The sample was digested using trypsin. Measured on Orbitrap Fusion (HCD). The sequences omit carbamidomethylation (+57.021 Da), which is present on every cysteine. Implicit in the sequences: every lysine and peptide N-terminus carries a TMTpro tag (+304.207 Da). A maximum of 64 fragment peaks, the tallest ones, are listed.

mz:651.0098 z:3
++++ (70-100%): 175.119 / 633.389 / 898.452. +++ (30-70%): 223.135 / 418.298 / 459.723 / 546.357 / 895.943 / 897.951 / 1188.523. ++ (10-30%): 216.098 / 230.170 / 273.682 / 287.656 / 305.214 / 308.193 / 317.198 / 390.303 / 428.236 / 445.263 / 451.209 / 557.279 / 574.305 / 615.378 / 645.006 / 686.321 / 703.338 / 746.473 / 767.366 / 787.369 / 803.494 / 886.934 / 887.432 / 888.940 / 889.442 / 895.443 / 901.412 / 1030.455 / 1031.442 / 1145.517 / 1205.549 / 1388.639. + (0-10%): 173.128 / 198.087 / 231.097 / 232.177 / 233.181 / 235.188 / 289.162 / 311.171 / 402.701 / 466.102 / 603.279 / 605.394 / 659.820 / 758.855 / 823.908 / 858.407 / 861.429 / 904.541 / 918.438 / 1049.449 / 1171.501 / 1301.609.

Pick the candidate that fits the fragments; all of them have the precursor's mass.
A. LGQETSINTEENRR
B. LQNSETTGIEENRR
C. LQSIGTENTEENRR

Choice C, LQSIGTENTEENRR. b and y ions with a match: 12 for A, 10 for B and 18 for C.

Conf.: very strong, 99%
Identified fragments:
mz,ion
175.119,y1
198.087,internal-QS-H2O
216.098,internal-QS
223.135,y3++
231.097,internal-TE
287.656,y4++
305.214,cleaved tag
390.303,a1
402.701,y6++
418.298,b1
428.236,y3-NH3
445.263,y3
451.209,y7-NH3++
459.723,y7++
546.357,b2
557.279,y4-NH3
574.305,y4
603.279,y10++
605.394,a3
615.378,b3-H2O
633.389,b3
645.006,precursor-H2O+++
659.820,y11++
686.321,y5-NH3
746.473,b4
758.855,y13-NH3++
767.366,y13++
787.369,y6-NH3
803.494,b5
901.412,y7-NH3
904.541,b6
918.438,y7
1030.455,y8-NH3
1188.523,y10-NH3
1205.549,y10
1301.609,y11-NH3
1388.639,y12-NH3